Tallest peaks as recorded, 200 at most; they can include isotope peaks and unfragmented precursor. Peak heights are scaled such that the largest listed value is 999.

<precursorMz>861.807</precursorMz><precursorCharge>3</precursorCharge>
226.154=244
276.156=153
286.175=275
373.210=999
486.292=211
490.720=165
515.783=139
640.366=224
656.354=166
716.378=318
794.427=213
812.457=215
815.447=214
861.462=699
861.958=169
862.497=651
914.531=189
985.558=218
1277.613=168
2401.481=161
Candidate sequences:
- TALLDAAGVASLLTTAEAVVTEIPKE (confidence 0.90)
Mods: none; Molecular formula: C114H195N27O40; Share of listed intensity explained: 59%; Peptide ends: one end was not made by the enzyme
Fragment assignments:
276.156  y2
373.210  y3
486.292  y4
716.378  y6
815.447  y7
914.531  y8
985.558  y9
286.175  b3
656.354  b7
812.457  b9
794.427  b9-18
226.154  PK internal

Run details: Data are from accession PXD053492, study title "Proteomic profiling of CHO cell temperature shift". Taxon: Cricetulus griseus. Protease used: trypsin. MS2 spectra: HCD, acquired on Orbitrap Eclipse.